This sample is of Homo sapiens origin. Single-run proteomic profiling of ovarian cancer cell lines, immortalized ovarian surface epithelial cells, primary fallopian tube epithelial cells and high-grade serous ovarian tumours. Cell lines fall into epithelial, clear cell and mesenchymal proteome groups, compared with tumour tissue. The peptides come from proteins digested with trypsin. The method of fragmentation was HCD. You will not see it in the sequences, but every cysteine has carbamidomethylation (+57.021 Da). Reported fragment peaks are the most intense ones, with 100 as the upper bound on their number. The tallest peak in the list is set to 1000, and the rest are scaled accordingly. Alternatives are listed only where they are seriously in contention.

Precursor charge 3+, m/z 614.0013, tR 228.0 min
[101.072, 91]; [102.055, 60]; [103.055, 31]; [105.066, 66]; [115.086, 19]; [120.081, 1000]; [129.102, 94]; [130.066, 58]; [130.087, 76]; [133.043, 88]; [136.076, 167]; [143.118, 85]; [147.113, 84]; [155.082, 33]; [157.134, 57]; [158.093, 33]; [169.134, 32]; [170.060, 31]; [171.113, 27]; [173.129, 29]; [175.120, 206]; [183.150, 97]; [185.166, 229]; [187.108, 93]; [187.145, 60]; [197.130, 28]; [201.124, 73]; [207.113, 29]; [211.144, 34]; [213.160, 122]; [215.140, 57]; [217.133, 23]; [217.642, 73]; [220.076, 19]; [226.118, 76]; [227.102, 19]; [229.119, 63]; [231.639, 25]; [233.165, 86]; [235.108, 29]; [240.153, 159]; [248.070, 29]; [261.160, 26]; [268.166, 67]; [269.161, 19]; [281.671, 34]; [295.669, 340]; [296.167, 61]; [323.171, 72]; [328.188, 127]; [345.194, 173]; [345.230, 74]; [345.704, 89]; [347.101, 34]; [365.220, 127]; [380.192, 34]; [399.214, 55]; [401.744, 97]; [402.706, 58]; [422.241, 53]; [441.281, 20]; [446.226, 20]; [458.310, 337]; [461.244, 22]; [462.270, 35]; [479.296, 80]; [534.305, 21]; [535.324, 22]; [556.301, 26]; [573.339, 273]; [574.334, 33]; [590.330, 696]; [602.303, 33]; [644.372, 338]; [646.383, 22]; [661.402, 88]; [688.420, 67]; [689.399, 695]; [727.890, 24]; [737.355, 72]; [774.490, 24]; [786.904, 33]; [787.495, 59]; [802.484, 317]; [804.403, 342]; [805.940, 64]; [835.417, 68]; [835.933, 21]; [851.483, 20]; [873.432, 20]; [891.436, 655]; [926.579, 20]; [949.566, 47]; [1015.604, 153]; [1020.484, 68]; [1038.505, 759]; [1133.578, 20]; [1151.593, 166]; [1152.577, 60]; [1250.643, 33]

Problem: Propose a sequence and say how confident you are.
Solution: PLGPPQVLFSCADLGLR
Conf.: 0.99
Next best: -

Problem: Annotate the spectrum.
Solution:
- 101.072: immonium Q
- 120.081: immonium F
- 133.043: immonium C(cam)
- 143.118: internal-LG-CO
- 155.082: internal-GP
- 158.093: y1-NH3
- 171.113: internal-LG
- 175.120: y1
- 183.150: a2
- 185.166: internal-VL-CO
- 201.124: internal-DL-CO
- 207.113: internal-FS-CO
- 211.144: b2
- 213.160: internal-VL
- 220.076: internal-SC-CO
- 226.118: internal-PQ
- 229.119: internal-DL
- 233.165: internal-LF-CO
- 235.108: internal-FS
- 248.070: internal-SC
- 261.160: internal-LF
- 268.166: b3
- 323.171: internal-PPQ
- 345.230: y3
- 347.101: internal-CAD
- 365.220: b4
- 380.192: internal-GPPQ
- 402.706: y7++
- 422.241: internal-PPQV
- 441.281: y4-NH3
- 446.226: y8++
- 458.310: y4
- 462.270: b5
- 535.324: internal-PPQVL
- 556.301: y5-NH3
- 573.339: y5
- 590.330: b6
- 644.372: y6
- 661.402: a7
- 689.399: b7
- 774.490: a8
- 786.904: y14++
- 802.484: b8
- 804.403: y7
- 873.432: y8-H2O
- 891.436: y8
- 949.566: b9
- 1020.484: y9-H2O
- 1038.505: y9
- 1133.578: y10-H2O
- 1151.593: y10
- 1250.643: y11

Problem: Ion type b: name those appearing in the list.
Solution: b2, b3, b4, b5, b6, b7, b8 and b9.

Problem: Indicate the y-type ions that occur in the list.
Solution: y1, y3, y4, y5, y6, y7, y8, y9, y10, y11 and y14.

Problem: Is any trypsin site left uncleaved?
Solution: It has none.

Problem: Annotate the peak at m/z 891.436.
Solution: Ion y8 is the peak at m/z 891.436: the last 8 residues (SCADLGLR), charge 1+.